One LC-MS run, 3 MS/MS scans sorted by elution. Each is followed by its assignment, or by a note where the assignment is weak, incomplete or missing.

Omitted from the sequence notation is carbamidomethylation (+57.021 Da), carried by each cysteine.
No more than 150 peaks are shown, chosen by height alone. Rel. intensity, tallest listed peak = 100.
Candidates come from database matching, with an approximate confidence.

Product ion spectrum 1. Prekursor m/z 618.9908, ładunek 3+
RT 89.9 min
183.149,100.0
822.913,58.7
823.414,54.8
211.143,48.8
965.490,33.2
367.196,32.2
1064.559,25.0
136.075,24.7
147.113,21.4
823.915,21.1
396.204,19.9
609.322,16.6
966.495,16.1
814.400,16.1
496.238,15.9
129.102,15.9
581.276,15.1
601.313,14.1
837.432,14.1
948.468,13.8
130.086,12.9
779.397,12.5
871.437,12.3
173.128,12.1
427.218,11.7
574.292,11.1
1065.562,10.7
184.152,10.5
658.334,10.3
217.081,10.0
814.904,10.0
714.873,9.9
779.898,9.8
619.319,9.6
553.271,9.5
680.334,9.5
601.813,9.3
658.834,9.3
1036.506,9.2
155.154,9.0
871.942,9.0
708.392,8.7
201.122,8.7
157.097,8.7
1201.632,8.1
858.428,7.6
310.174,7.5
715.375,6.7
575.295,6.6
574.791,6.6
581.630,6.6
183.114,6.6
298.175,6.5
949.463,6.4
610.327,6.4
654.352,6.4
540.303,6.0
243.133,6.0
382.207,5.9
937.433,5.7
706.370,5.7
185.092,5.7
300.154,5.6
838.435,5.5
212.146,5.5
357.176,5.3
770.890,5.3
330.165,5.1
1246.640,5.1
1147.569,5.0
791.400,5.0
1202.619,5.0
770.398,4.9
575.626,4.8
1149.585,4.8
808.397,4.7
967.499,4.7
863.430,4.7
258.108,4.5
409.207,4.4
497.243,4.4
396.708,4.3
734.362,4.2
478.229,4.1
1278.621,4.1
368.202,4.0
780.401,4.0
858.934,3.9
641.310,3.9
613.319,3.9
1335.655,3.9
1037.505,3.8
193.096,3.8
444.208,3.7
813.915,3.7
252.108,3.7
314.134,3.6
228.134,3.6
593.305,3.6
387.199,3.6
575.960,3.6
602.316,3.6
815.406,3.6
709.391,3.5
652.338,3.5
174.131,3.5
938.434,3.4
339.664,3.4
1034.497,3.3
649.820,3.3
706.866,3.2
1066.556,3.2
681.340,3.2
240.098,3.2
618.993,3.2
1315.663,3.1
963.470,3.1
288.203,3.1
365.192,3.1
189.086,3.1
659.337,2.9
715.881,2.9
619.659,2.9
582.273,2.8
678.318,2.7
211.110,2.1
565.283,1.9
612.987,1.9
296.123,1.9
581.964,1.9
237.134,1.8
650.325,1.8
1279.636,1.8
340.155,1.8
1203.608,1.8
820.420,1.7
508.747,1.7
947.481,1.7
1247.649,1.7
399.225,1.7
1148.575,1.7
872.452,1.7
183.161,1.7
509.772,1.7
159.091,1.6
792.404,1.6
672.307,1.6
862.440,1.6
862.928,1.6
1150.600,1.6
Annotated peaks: 147.11 -> y1; 310.17 -> y2; 367.20 -> y3; 496.24 -> y4; 609.32 -> y5; 708.39 -> y6; 837.43 -> y7; 965.49 -> y8; 1064.56 -> y9; 601.31 -> y10 2+; 1315.66 -> y11; 658.33 -> y11 2+; 714.87 -> y12 2+; 779.40 -> y13 2+; 822.91 -> y14 2+; 858.43 -> y15 2+; 211.14 -> b2; 298.18 -> b3; 427.22 -> b4; 540.30 -> b5; 791.40 -> b7; 396.20 -> b7 2+; 509.77 -> b9 2+; 1147.57 -> b10; 574.29 -> b10 2+; 1246.64 -> b11; 129.10 -> y1-H2O; 130.09 -> y1-NH3; 478.23 -> y4-H2O; 947.48 -> y8-H2O; 948.47 -> y8-NH3; 649.82 -> y11-NH3 2+; 706.37 -> y12-NH3 2+; 770.40 -> y13-H2O 2+; 770.89 -> y13-NH3 2+; 813.92 -> y14-H2O 2+; 814.40 -> y14-NH3 2+; 409.21 -> b4-H2O; 387.20 -> b7-H2O 2+; 565.28 -> b10-H2O 2+; 183.15 -> a2; 399.23 -> a4; 612.99 -> p-H2O 3+; 613.32 -> p-NH3 3+; 618.99 -> p 3+; 189.09 -> int(SE-CO); 217.08 -> int(SE); 228.13 -> int(LN); 237.13 -> int(HV); 240.10 -> int(QE-H2O); 243.13 -> int(EL); 252.11 -> int(NH); 258.11 -> int(QE); 300.15 -> int(LEG); 330.17 -> int(SEL); 357.18 -> int(ELN); 365.19 -> int(LNH); 444.21 -> int(SELN); 136.08 -> imm Y; 184.15 -> a2 isotope; 212.15 -> b2 isotope; 368.20 -> y3 isotope; 396.71 -> b7 2+ isotope; 497.24 -> y4 isotope; 574.79 -> b10 2+ isotope; 575.30 -> b10 2+ 2nd isotope; 601.81 -> y10 2+ isotope; 602.32 -> y10 2+ 2nd isotope; 610.33 -> y5 isotope; 650.33 -> y11-NH3 2+ isotope; 658.83 -> y11 2+ isotope; 659.34 -> y11 2+ 2nd isotope; 706.87 -> y12-NH3 2+ isotope; 709.39 -> y6 isotope; 715.38 -> y12 2+ isotope; 715.88 -> y12 2+ 2nd isotope; 779.90 -> y13 2+ isotope; 780.40 -> y13 2+ 2nd isotope; 792.40 -> b7 isotope; 814.90 -> y14-NH3 2+ isotope; 815.41 -> y14-NH3 2+ 2nd isotope; 823.41 -> y14 2+ isotope; 823.92 -> y14 2+ 2nd isotope; 838.44 -> y7 isotope; 858.93 -> y15 2+ isotope; 949.46 -> y8-NH3 isotope; 966.50 -> y8 isotope; 967.50 -> y8 2nd isotope; 1065.56 -> y9 isotope; 1066.56 -> y9 2nd isotope; 1148.58 -> b10 isotope; 1247.65 -> b11 isotope
Hits:
  (+26.02)-LASELNHVQEVLEGYK	likely, 65%
Observed mass: 1853.951 Da

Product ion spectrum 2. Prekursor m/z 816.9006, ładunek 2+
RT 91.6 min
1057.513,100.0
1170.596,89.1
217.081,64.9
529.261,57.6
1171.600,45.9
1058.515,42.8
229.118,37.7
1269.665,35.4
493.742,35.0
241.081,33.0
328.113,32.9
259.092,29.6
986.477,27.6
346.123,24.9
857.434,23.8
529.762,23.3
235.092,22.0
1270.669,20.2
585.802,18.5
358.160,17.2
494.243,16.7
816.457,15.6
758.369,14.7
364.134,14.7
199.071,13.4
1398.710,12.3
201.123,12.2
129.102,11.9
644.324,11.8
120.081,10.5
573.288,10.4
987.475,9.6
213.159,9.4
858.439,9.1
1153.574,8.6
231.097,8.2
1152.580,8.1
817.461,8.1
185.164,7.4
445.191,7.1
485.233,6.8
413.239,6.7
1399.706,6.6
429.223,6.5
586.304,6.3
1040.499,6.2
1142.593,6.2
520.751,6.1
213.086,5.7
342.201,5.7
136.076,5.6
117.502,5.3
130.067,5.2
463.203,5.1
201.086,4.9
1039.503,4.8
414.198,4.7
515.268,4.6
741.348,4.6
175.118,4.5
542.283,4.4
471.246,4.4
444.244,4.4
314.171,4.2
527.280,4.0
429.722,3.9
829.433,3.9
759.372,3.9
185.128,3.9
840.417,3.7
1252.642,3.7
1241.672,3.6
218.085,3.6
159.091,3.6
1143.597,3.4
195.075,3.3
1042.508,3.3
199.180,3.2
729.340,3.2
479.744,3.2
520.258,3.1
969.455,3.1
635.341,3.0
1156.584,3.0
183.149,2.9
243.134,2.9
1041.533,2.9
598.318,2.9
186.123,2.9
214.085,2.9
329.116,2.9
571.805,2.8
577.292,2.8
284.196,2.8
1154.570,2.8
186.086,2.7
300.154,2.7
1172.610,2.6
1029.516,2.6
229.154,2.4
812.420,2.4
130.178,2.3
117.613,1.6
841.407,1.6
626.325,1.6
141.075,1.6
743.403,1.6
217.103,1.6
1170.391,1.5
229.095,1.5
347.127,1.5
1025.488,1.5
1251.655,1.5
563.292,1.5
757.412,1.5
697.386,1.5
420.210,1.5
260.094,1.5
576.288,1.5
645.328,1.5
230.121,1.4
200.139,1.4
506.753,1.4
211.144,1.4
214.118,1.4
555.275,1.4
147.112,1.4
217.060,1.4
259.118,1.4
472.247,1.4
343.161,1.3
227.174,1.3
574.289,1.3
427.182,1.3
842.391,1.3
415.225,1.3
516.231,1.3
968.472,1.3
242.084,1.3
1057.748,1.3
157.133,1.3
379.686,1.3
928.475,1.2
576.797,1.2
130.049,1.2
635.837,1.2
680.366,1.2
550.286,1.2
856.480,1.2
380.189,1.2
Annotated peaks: 235.09 -> y2; 364.13 -> y3; 463.20 -> y4; 576.29 -> y5; 444.24 -> b4; 573.29 -> b5; 644.32 -> b6; 758.37 -> b7; 379.69 -> b7 2+; 857.43 -> b8; 429.22 -> b8 2+; 986.48 -> b9; 493.74 -> b9 2+; 1057.51 -> b10; 529.26 -> b10 2+; 1170.60 -> b11; 585.80 -> b11 2+; 1269.67 -> b12; 635.34 -> b12 2+; 1398.71 -> b13; 217.08 -> y2-H2O; 346.12 -> y3-H2O; 445.19 -> y4-H2O; 1042.51 -> y10-H2O; 555.28 -> b5-H2O; 968.47 -> b9-H2O; 969.46 -> b9-NH3; 485.23 -> b9-NH3 2+; 1039.50 -> b10-H2O; 520.26 -> b10-H2O 2+; 520.75 -> b10-NH3 2+; 1152.58 -> b11-H2O; 1153.57 -> b11-NH3; 576.80 -> b11-H2O 2+; 577.29 -> b11-NH3 2+; 1251.66 -> b12-H2O; 1252.64 -> b12-NH3; 1029.52 -> a10; 1241.67 -> a12; 157.13 -> int(AL-CO); 185.13 -> int(AL); 185.16 -> int(LV-CO); 186.09 -> int(AN); 186.12 -> int(NV-CO); 201.09 -> int(EA); 201.12 -> int(DL-CO); 213.16 -> int(LV); 214.12 -> int(NV); 229.12 -> int(DL); 231.10 -> int(EE-CO); 241.08 -> int(EE-H2O); 243.13 -> int(LE); 259.09 -> int(EE); 284.20 -> int(ALV); 300.15 -> int(VEA); 314.17 -> int(LEA); 342.20 -> int(LVE); 343.16 -> int(NVE); 358.16 -> int(DLE); 413.24 -> int(VEAL); 414.20 -> int(EANV); 471.25 -> int(LVEE); 218.09 -> y2-H2O isotope; 230.12 -> int(DL) isotope; 242.08 -> int(EE-H2O) isotope; 260.09 -> int(EE) isotope; 347.13 -> y3-H2O isotope; 380.19 -> b7 2+ isotope; 429.72 -> b8 2+ isotope; 472.25 -> int(LVEE) isotope; 494.24 -> b9 2+ isotope; 529.76 -> b10 2+ isotope; 574.29 -> b5 isotope; 586.30 -> b11 2+ isotope; 635.84 -> b12 2+ isotope; 645.33 -> b6 isotope; 759.37 -> b7 isotope; 858.44 -> b8 isotope; 987.48 -> b9 isotope; 1040.50 -> b10-H2O isotope; 1058.52 -> b10 isotope; 1154.57 -> b11-NH3 isotope; 1171.60 -> b11 isotope; 1172.61 -> b11 2nd isotope; 1270.67 -> b12 isotope; 1399.71 -> b13 isotope
Hits:
  KSDLEANVEALVEES	near certain, 99%
Molecular formula: C68H113N17O29; Cleavages seen: 10 of 14; Organism: Homo sapiens; Observed mass: 1631.787 Da

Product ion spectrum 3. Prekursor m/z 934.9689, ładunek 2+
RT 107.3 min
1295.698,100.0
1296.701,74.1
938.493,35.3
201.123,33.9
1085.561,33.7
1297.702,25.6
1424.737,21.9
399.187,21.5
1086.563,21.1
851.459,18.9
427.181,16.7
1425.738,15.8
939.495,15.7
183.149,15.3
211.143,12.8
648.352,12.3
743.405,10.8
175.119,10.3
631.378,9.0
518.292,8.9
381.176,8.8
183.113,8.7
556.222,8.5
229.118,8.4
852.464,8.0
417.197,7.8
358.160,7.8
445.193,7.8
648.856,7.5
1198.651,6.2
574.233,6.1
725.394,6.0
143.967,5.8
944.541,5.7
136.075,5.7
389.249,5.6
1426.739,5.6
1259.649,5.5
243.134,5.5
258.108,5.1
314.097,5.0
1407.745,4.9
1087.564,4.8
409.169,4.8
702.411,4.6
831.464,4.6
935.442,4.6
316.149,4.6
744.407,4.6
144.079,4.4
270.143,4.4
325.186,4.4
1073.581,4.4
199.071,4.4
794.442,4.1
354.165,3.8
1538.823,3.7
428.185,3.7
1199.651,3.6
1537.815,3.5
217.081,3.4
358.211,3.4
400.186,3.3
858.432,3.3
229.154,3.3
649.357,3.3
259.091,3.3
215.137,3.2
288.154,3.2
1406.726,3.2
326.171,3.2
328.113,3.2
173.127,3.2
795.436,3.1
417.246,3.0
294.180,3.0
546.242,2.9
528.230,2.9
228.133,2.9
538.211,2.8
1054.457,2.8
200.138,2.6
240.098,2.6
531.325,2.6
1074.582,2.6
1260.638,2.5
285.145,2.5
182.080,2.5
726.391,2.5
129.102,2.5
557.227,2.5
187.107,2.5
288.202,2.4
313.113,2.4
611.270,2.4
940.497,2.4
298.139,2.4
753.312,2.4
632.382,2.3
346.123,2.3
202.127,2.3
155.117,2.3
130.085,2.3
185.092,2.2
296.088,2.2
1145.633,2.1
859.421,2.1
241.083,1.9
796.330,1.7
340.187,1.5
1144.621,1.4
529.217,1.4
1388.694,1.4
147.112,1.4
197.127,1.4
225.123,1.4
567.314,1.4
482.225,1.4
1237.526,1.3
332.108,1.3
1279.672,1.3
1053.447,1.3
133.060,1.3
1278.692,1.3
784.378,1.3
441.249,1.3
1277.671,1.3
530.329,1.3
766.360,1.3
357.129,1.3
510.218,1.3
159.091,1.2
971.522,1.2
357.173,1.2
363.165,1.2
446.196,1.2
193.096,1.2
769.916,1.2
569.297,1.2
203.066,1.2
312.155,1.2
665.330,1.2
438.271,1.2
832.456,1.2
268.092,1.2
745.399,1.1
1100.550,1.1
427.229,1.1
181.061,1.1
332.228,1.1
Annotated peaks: 175.12 -> y1; 417.25 -> y3; 530.33 -> y4; 631.38 -> y5; 702.41 -> y6; 831.46 -> y7; 944.54 -> y8; 1073.58 -> y9; 1144.62 -> y10; 225.12 -> b2-NH3; 354.17 -> b3-NH3; 482.23 -> b4-NH3; 611.27 -> b5-NH3; 632.38 -> y5 isotope; 1074.58 -> y9 isotope
Hits:
  QLEQEN(-17.03)AELEATLLER	long shot, 30%
  Q(-17.03)LEQENAELEATLLER	long shot, 5%
The doubt is over which residue is modified.
Observed mass: 1867.923 Da

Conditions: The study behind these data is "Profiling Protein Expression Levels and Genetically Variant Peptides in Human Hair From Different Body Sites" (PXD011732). organism=Homo sapiens. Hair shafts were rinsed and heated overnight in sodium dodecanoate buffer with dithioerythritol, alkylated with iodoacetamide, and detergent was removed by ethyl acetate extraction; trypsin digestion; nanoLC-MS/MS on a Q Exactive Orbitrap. Digestion: trypsin. Instrument used: Q Exactive. Fragmentation used: HCD.